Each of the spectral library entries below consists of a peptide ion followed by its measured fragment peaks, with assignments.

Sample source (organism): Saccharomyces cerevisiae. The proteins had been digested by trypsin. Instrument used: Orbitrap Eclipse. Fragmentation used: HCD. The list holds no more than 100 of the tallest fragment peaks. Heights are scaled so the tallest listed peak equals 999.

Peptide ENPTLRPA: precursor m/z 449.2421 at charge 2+
157.060 ... 40
158.921 ... 25
171.111 ... 57 int. PT-28
178.023 ... 33
181.060 ... 101
181.096 ... 25 int. PT-18
181.628 ... 41
187.107 ... 94 y2
199.071 ... 120
199.107 ... 51 int. PT
209.055 ... 111
225.097 ... 89
226.081 ... 228 b2-18
227.065 ... 46 b2-17
228.026 ... 28
228.989 ... 27
234.143 ... 36
244.092 ... 87 b2
258.355 ... 34
271.139 ... 40
281.637 ... 35
288.649 ... 30
292.180 ... 36
297.652 ... 39
302.644 ... 34
317.217 ... 70
327.699 ... 646 y6(2+)
334.692 ... 39
338.179 ... 43
343.207 ... 124 y3
367.694 ... 120
395.200 ... 107
398.145 ... 34
424.178 ... 33 b4-18
430.218 ... 36
456.291 ... 281 y4
468.289 ... 66 int. PTLR
530.329 ... 72
539.327 ... 38 y5-18
557.339 ... 399 y5
567.324 ... 101
636.376 ... 78 y6-18
637.370 ... 42 y6-17
651.826 ... 37
654.392 ... 999 y6
659.374 ... 104
779.403 ... 53
1734.250 ... 42
Certainty: 99%

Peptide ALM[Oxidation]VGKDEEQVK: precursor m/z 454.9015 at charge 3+
155.117 ... 71
157.133 ... 501 a2
159.112 ... 64
169.132 ... 57
175.118 ... 200
180.101 ... 72
181.626 ... 96
181.645 ... 104
185.127 ... 100 b2
186.122 ... 59
187.961 ... 52
195.087 ... 60
219.115 ... 181
246.181 ... 70 y2
247.110 ... 51
262.138 ... 98
289.161 ... 233
296.135 ... 349
337.667 ... 50
372.195 ... 76
381.219 ... 59
399.148 ... 50
409.211 ... 327
410.223 ... 148
438.219 ... 109 y7(2+)
452.224 ... 999
466.737 ... 204 y8(2+)
480.257 ... 131
486.184 ... 52
516.275 ... 125 y9(2+)
549.277 ... 128
551.291 ... 423
557.787 ... 160 y10-64(2+)
589.789 ... 337 y10(2+)
595.309 ... 185
632.320 ... 84 y5
666.132 ... 69
695.345 ... 102
696.339 ... 66
710.332 ... 167
723.344 ... 71
724.344 ... 92
747.349 ... 306 y6
779.375 ... 128
786.782 ... 58
792.366 ... 149
797.363 ... 147
807.351 ... 105
810.376 ... 81
811.375 ... 165
875.450 ... 71 y7
932.465 ... 286 y8
933.452 ... 116
1169.726 ... 58
Certainty: 99%

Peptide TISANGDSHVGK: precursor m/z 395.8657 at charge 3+
156.077 ... 26
159.076 ... 86 int. SA
159.112 ... 28
169.133 ... 21
172.071 ... 14 int. NG
173.128 ... 22
175.118 ... 16
181.635 ... 33
186.086 ... 12 int. AN
186.123 ... 28 y2-18
187.106 ... 13 y2-17
187.112 ... 14
187.143 ... 999 a2
204.134 ... 116 y2
207.086 ... 15 int. SH-18
215.139 ... 70 b2
220.635 ... 12 y4(2+)
225.098 ... 72 int. SH
234.145 ... 40
237.134 ... 19 int. HV
253.093 ... 44
258.146 ... 11
260.197 ... 40
264.150 ... 23 y5(2+)
271.106 ... 11
284.161 ... 14 b3-18
303.202 ... 69 y3
307.138 ... 12
310.177 ... 26
324.166 ... 44 int. SHV
340.123 ... 18 int. DSH
350.174 ... 17 y7(2+)
355.166 ... 13
369.161 ... 24
379.137 ... 12
382.141 ... 13
387.712 ... 20
389.677 ... 11
390.172 ... 30
398.145 ... 20
398.684 ... 55 y8-17(2+)
400.231 ... 34
407.198 ... 44 y8(2+)
416.157 ... 20
434.202 ... 37 y9-17(2+)
440.263 ... 37 y4
442.206 ... 12 b9(2+)
442.713 ... 19 y9(2+)
453.169 ... 18
454.708 ... 20
466.170 ... 17
468.222 ... 25
477.230 ... 26 y10-18(2+)
478.215 ... 14
483.194 ... 20
484.240 ... 11
486.231 ... 22 y10(2+)
493.175 ... 12
494.167 ... 39
496.215 ... 57
502.229 ... 12
503.212 ... 20
511.192 ... 57
512.725 ... 13
527.295 ... 104 y5
531.184 ... 69
533.288 ... 28
548.304 ... 12
554.236 ... 13
571.270 ... 18
575.216 ... 13
576.300 ... 25
582.264 ... 38
591.296 ... 15
593.232 ... 24
603.347 ... 12
610.259 ... 71
616.280 ... 17
642.320 ... 69 y6
652.232 ... 14
667.278 ... 15
669.263 ... 22
676.363 ... 34
677.354 ... 43
681.322 ... 14 y7-18
699.345 ... 171 y7
709.330 ... 23
768.332 ... 17
771.355 ... 38
778.353 ... 21
779.342 ... 20
795.377 ... 17 y8-18
796.360 ... 84 y8-17
813.387 ... 182 y8
815.384 ... 18
824.362 ... 12
867.396 ... 24 y9-17
884.426 ... 11 y9
895.391 ... 24
896.364 ... 15
Certainty: 99%